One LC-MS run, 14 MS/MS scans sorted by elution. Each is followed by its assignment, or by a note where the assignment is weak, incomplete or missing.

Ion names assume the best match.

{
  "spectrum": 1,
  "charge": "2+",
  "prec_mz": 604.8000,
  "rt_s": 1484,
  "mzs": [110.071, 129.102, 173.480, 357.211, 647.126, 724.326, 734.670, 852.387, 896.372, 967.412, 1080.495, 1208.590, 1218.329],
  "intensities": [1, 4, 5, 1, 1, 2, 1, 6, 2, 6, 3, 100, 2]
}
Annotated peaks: y6 = 724.326; y7 +Q = 852.387; y8 +D = 967.412; y9 +L = 1080.495; b3 +KLD = 357.211; p = 1208.590
Best candidate: KLDQGEYERA (confidence 90%)
PTMs: none
Formula: C51H81N15O19
Cleavages seen: 4 of 9

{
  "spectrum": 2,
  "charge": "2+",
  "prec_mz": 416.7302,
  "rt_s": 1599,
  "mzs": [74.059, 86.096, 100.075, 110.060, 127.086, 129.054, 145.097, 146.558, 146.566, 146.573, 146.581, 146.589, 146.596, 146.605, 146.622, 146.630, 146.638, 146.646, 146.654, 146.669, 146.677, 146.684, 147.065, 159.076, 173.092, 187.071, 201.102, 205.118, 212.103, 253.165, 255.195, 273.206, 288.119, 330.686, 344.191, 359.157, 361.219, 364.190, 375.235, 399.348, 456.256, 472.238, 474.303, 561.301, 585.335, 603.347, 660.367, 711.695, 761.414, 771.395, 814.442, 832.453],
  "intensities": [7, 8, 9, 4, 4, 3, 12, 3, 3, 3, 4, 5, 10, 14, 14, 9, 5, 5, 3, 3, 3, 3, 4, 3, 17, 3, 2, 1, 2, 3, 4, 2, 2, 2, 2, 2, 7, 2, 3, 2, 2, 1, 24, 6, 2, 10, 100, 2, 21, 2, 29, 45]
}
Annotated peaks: y2 +SV = 205.118; y3 +R = 361.219; y4 +I = 474.303; y5 +E = 603.347; y6 +G = 660.367; y6++ = 330.686; y7 +T = 761.414; b2 +AT = 173.092; b4 +GE = 359.157; b5 +I = 472.238; y1-H2O = 100.075; y3-NH3 = 344.191; y5-H2O = 585.335; b3-H2O = 212.103; a2 = 145.097; p = 832.453; int. TG = 159.076; int. GE = 187.071; int. TGE = 288.119; int. GEIR = 456.256; imm T = 74.059; imm L/I = 86.096
Best candidate: ATGEIRSV (confidence 98%)
PTMs: none
Formula: C34H61N11O13
Cleavages seen: 6 of 7

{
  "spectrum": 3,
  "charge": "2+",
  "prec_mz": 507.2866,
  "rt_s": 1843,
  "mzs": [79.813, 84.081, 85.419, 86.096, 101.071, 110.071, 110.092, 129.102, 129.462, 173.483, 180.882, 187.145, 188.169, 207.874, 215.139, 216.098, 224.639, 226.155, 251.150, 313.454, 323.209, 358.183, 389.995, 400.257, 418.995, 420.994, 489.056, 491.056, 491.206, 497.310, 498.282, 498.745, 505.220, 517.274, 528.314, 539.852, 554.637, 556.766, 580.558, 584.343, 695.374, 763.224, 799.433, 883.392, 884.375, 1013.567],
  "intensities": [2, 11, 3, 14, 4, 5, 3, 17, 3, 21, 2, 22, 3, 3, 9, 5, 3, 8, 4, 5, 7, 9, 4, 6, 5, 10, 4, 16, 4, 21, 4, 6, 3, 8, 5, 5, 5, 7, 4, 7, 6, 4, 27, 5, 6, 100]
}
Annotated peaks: no ion series assigned
Best candidate: no reliable match

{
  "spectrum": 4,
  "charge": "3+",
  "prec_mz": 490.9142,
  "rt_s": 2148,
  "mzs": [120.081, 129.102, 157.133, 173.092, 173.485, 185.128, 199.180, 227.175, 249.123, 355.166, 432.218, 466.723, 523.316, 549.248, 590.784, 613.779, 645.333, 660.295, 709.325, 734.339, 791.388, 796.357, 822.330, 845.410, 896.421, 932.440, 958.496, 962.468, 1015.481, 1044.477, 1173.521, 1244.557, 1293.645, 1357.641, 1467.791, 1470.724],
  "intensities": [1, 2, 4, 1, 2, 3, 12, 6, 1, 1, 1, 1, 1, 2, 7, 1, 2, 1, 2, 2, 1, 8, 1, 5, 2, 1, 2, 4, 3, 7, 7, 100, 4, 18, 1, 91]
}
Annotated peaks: y9 = 1044.477; y10 +E = 1173.521; y11 +A = 1244.557; y12 +L = 1357.641; b2 +LL = 227.175; y2-CH4SO = 249.123; y11-H2O++ = 613.779; y12-CH4SO = 1293.645; a2 = 199.180; p = 1470.724; int. LA-CO = 157.133; int. LA = 185.128; imm F = 120.081
Best candidate: LLAESRSEGKSM[Oxidation]F (confidence 90%)
PTMs: oxidation on M12
Formula: C62H103N17O22S
Cleavages seen: 4 of 12

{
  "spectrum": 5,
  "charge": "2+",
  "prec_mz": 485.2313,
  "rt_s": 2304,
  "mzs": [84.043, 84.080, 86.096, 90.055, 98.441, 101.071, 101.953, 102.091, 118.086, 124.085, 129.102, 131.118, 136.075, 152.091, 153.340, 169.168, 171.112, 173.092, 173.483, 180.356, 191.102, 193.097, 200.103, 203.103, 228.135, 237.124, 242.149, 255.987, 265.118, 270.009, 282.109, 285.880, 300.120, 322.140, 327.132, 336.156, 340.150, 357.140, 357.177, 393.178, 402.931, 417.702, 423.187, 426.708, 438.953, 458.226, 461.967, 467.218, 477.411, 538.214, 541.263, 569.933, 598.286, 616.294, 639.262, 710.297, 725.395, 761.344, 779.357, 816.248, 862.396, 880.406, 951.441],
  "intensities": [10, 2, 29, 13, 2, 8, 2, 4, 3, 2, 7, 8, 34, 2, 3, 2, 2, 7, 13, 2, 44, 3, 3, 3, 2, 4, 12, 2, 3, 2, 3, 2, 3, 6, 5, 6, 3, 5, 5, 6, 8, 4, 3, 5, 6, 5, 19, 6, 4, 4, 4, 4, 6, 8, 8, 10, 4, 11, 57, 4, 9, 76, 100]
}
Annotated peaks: y1 +A = 90.055; y2 +T = 191.102; b2 +LQ = 242.149; b3 +D = 357.177; b4 +T = 458.226; b6 +TG = 616.294; b7 +Y = 779.357; b8 +T = 880.406; y2-H2O = 173.092; y3-H2O = 336.156; y4-H2O = 393.178; y7-H2O = 710.297; b3-NH3 = 340.150; b5-H2O = 541.263; b6-H2O = 598.286; b7-H2O = 761.344; b8-H2O = 862.396; int. TT = 203.103; int. YT-CO = 237.124; int. YT = 265.118; int. TGY = 322.140; int. TTGY = 423.187; imm Q-NH3 = 84.043; imm L/I = 86.096; imm Q = 101.071; imm Y = 136.075
Best candidate: LQDTTGYTA (confidence 95%)
PTMs: none
Formula: C41H64N10O17
Cleavages seen: 6 of 8

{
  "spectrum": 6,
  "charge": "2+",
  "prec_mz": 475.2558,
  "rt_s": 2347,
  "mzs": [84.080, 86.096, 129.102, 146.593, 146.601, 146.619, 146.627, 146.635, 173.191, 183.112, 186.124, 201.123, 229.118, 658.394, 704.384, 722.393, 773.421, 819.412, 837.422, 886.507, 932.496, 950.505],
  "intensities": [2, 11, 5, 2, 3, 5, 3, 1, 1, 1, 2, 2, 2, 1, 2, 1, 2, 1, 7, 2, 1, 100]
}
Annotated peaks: no ion series assigned
Best candidate: unknown

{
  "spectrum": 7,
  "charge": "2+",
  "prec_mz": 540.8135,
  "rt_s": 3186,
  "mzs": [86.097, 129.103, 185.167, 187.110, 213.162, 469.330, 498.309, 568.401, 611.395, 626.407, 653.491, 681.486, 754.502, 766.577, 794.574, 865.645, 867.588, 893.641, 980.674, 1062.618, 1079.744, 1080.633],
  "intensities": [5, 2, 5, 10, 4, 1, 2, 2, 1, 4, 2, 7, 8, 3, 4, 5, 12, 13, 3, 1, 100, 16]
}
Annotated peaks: no ion series assigned
Best candidate: no confident match

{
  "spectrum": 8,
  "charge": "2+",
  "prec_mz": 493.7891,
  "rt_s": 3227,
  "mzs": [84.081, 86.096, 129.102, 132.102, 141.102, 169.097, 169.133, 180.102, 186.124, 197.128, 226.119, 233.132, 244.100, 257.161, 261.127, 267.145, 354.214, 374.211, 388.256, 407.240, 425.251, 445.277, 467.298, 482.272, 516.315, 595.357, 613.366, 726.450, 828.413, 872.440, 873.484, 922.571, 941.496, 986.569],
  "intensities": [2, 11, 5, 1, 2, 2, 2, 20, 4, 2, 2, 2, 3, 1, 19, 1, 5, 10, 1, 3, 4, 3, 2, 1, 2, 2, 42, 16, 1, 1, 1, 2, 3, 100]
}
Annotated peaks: y1 +L = 132.102; y4 +KAG = 388.256; y5 +G = 445.277; y6 +A = 516.315; y7 +P = 613.366; y8 +I = 726.450; y9 +M[Oxidation] = 873.484; b2 +IM[Oxidation] = 261.127; b3 +I = 374.211; b2-CH4SO = 197.128; a2 = 233.132; p = 986.569; int. PAG = 226.119; int. AGK = 257.161; int. PAGK = 354.214; int. PAGKA = 425.251; int. PAGKAG = 482.272; imm K-NH3 = 84.081; imm L/I = 86.096
Best candidate: IM[Oxidation]IPAGKAGL (confidence 99%)
PTMs: oxidation on M2
Formula: C44H79N11O12S
Cleavages seen: 7 of 9

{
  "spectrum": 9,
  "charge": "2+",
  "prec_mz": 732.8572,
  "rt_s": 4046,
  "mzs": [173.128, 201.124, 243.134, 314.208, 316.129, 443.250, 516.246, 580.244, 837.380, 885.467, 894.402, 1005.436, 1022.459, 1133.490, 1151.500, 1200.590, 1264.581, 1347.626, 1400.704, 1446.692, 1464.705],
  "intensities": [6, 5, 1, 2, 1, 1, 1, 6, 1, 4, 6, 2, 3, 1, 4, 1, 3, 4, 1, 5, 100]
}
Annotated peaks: no ion series assigned
Best candidate: none found

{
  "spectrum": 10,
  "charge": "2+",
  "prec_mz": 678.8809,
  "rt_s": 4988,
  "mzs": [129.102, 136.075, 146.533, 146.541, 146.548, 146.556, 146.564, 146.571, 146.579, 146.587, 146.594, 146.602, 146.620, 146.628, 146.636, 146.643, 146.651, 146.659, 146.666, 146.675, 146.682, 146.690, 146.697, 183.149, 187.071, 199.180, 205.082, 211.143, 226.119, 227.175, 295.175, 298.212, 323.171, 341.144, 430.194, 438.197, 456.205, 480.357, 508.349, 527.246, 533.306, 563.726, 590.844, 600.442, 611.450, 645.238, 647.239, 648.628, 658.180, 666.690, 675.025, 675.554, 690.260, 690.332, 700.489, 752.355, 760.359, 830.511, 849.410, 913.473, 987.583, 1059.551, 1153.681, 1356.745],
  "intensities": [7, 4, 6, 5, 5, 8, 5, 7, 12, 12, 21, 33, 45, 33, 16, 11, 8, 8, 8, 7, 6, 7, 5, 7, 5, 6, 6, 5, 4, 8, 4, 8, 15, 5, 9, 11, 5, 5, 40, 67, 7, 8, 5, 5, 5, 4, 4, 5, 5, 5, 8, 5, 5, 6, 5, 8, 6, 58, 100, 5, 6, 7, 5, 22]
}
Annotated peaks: no ion series assigned
Best candidate: none found

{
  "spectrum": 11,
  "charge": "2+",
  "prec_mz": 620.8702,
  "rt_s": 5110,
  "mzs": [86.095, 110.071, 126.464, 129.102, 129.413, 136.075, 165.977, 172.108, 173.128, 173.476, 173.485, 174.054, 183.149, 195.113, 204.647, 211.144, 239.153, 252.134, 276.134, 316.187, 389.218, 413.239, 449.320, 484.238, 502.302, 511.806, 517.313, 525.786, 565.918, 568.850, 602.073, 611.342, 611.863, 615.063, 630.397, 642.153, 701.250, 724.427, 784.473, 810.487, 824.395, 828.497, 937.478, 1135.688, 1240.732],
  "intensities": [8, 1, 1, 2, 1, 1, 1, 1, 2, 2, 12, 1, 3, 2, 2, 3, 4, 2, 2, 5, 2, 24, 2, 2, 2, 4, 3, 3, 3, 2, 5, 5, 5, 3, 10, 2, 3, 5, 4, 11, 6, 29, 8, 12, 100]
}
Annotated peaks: y3 +PLS = 316.187; y4 +P = 413.239; y6 +PT = 611.342; y7 +L = 724.427; b4 = 517.313; b5 +L = 630.397; b7 +PT = 828.497; b9++ +PP = 511.806; b10 +L = 1135.688; b7-H2O = 810.487; p-H2O++ = 611.863; p = 1240.732; int. LFQ = 389.218; int. LFQL = 502.302; imm L/I = 86.095
Best candidate: KLFQLPTPPLS (confidence 98%)
PTMs: none
Formula: C60H97N13O15
Cleavages seen: 6 of 10

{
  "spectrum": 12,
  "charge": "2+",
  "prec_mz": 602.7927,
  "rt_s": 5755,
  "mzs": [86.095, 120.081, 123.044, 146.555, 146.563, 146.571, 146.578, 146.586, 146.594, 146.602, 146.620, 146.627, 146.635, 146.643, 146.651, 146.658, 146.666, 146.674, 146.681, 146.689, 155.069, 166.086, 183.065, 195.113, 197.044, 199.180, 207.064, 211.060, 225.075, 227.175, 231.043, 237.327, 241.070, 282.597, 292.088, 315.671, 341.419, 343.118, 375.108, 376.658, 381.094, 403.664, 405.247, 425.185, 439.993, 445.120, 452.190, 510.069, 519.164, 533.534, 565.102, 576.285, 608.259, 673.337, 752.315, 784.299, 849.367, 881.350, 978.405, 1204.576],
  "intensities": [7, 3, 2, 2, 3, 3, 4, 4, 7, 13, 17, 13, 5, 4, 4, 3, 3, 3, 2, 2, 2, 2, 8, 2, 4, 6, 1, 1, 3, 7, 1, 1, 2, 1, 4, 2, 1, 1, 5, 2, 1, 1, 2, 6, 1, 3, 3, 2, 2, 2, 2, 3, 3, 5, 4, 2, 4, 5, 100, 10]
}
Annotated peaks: no ion series assigned
Best candidate: unknown

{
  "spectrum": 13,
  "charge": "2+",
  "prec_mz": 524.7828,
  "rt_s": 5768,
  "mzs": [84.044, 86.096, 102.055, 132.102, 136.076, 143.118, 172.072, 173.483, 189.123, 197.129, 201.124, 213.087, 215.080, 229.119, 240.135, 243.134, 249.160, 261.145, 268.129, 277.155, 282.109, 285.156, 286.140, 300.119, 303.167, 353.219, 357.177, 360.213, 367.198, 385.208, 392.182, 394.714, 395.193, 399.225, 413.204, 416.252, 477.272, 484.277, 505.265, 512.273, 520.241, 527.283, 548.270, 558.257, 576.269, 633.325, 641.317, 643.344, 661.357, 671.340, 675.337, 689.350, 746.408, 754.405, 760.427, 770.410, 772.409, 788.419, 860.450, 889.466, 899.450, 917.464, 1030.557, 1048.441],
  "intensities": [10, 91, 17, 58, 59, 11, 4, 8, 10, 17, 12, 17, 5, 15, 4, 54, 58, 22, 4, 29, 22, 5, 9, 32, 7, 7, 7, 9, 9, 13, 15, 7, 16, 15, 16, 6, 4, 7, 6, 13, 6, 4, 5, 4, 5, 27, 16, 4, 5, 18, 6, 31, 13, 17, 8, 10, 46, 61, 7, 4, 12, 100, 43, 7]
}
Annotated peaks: y1 +L = 132.102; y2 +E = 261.145; y3 +V = 360.213; y7 = 772.409; b2 +YL = 277.155; b5 +PDS = 576.269; b6 +I = 689.350; b7 +V = 788.419; b8 +E = 917.464; y2-H2O = 243.134; y7-H2O = 754.405; b5-H2O = 558.257; b6-H2O = 671.340; b7-H2O = 770.410; b8-H2O = 899.450; a2 = 249.160; a5 = 548.270; a6 = 661.357; a7 = 760.427; a8 = 889.466; int. SI = 201.124; int. PD = 213.087; int. VE = 229.119; int. PDS-H2O = 282.109; int. PDS = 300.119; int. LPDS = 413.204; int. PDSIV = 512.273; int. PDSIVE = 641.317; imm E-H2O = 84.044; imm L/I = 86.096; imm E = 102.055; imm Y = 136.076
Best candidate: YLPDSIVEL (confidence 90%)
PTMs: none
Formula: C49H77N9O16
Cleavages seen: 5 of 8

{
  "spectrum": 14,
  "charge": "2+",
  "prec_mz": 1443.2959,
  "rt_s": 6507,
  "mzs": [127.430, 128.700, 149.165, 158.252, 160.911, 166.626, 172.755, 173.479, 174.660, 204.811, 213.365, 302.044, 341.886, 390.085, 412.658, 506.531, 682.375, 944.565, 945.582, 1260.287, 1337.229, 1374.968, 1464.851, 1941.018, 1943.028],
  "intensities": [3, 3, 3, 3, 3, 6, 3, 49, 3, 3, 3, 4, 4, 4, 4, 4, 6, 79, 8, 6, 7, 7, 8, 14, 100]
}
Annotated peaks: no ion series assigned
Best candidate: unassigned

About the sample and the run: The sample was sourced from Homo sapiens. Conditions of this sample: run type: fraction series; strain: SK-N-MC expressing HLA-A*02:01; material: cells; health: Ewing sarcoma; treatment: untreated; extract: HLA class I peptides (bb7.2 immunoprecipitation); fraction: 10. The peptides under study were measured in the absence of a protease digestion step. Spectra from Orbitrap Fusion.